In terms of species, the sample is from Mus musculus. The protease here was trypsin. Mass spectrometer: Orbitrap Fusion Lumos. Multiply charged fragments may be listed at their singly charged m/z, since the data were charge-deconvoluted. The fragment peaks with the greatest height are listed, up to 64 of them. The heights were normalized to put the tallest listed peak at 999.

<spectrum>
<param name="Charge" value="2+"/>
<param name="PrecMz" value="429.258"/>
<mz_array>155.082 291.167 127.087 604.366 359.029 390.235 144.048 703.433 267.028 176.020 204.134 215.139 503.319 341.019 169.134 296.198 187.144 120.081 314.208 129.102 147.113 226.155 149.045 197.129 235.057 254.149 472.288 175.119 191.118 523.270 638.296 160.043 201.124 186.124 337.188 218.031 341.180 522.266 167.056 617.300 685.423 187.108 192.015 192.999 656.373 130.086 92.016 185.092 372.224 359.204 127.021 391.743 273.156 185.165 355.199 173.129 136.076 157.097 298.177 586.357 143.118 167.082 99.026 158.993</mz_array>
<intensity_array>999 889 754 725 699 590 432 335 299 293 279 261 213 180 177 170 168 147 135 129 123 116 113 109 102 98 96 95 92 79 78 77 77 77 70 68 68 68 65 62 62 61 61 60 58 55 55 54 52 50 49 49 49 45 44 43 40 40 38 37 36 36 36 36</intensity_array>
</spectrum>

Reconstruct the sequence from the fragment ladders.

The neutral mass is 856.501 Da for the 2+ precursor at m/z 429.258.

y series, read from the C-terminus, starting from water plus a proton (19.018):
y1 147.113: +128.095 = K
y2 204.134: +57.021 = G
y3 291.167: +87.033 = S
y4 390.235: +99.068 = V
y5 503.319: +113.084 = L/I
y6 604.366: +101.047 = T
y7 703.433: +99.067 = V
MH+ minus the last y ion: 154.08 = possibly G + P (order not shown)

b ladder, starting at 1.007 for a proton, read from the N-terminus:
b2 155.082: +154.075 = possibly G + P (order not shown)
b3 254.149: +99.067 = V
b4 355.199: +101.050 = T

Partial sequence: <gap 154.075>VTLVSGK. Read L as L or I.

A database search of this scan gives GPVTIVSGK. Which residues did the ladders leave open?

- GP: calculated 154.074, observed 154.075
Its calculated mass is 856.502 Da, and the precursor gives 856.501.

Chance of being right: 99%
Identified fragments: 147.113 (y1), 204.134 (y2), 291.167 (y3), 390.235 (y4), 503.319 (y5), 604.366 (y6), 703.433 (y7), 155.082 (b2), 254.149 (b3), 355.199 (b4), 129.102 (y1-H2O), 130.086 (y1-NH3), 186.124 (y2-H2O), 187.108 (y2-NH3), 273.156 (y3-H2O), 372.224 (y4-H2O), 586.357 (y6-H2O), 685.423 (y7-H2O), 391.743 (y8-H2O²⁺), 337.188 (b4-H2O), 127.087 (a2), 226.155 (a3), 169.134 (int PV-CO), 173.129 (int VT-CO), 187.144 (int TI-CO), 197.129 (int PV), 201.124 (int VT), 215.139 (int TI), 296.198 (int VTI-H2O), 298.177 (int PVT), 314.208 (int VTI)